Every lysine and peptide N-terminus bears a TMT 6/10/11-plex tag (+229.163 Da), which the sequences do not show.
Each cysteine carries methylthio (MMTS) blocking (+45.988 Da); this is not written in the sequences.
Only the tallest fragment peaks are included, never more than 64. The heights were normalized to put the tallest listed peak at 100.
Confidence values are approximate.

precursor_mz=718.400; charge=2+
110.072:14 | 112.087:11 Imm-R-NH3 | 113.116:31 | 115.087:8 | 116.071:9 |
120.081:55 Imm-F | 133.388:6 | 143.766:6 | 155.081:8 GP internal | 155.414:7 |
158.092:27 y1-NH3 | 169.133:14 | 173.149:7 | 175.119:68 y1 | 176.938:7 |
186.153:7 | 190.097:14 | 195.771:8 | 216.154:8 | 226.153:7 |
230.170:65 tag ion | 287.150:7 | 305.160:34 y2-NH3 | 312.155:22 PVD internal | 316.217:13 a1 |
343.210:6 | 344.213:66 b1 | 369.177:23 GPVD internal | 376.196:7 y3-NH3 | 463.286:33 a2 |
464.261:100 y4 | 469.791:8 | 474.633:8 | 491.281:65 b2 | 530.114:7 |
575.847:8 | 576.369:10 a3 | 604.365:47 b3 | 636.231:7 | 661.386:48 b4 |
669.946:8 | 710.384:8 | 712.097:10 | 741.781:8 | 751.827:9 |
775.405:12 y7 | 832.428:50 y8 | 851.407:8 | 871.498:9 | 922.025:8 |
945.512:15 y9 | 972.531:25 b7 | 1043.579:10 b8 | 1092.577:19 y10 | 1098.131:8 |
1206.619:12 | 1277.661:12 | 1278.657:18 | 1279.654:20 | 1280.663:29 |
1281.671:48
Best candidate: NFIGPVDAAFR
Est. probability: 99%
Other candidates: none in contention
Chemical formula: C64[13C]4H103N16[15N]O17
Calculated monoisotopic mass: 1434.7822 Da
Intensity explained: 67%
Cleavages seen: 7 of 10
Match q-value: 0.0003
Neutral mass: 1434.785 Da
Order taken from the database: P5-D7, A9-F10

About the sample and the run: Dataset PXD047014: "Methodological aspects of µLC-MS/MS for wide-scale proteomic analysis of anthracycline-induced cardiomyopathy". Biological source: Oryctolagus cuniculus. Recorded for this sample: strain: New Zealand White; material: left ventricular myocardium; tmt channels: daunorubicin-treated and saline control, 3 animals each. enzyme=trypsin. Note that the data were acquired on Q Exactive with HCD fragmentation.